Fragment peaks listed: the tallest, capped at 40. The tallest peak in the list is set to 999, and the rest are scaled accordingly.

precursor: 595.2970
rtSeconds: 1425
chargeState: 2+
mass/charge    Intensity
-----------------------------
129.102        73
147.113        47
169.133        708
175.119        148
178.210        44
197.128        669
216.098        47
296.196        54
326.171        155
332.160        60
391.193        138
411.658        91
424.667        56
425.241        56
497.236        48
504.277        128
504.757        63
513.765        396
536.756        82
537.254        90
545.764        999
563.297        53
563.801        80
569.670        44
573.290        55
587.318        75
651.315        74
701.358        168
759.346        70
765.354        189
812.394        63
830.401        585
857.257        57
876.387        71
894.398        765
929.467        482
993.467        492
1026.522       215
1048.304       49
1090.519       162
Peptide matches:
1. VPVENM[Oxidation]LSER (almost certain, 99%)
Molecular formula: C49H84N14O18S | Monoisotopic mass: 1188.5809 Da | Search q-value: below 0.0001 | Source protein: Acyl-CoA dehydrogenase domain protein (Fjoh_4756, A5FAM0) | Protein positions: 246-255 | Neutral mass: 1188.579 Da | Order not shown by the fragments: S8-E9
Fragment ions:
169.133	a2
175.119	y1
197.128	b2
296.196	b3
326.171	int. PVE
391.193	y3
425.241	b4
497.236	y8^2
504.277	y4
513.765	y9-CH4SO^2
536.756	y9-H2O^2
537.254	y9-NH3^2
545.764	y9^2
563.297	prec-CH4SO^2
587.318	y5-CH4SO
651.315	y5
701.358	y6-CH4SO
765.354	y6
830.401	y7-CH4SO
876.387	y7-H2O
894.398	y7
929.467	y8-CH4SO
993.467	y8
1026.522	y9-CH4SO
1090.519	y9

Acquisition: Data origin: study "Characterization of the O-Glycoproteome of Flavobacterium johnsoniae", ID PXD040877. The sample was taken from Flavobacterium johnsoniae UW101. The sample: strain: UW101; extract: SDS-PAGE gel bands, trypsin digest. Protease for the digest: trypsin. The measurements were made on Orbitrap Fusion Lumos.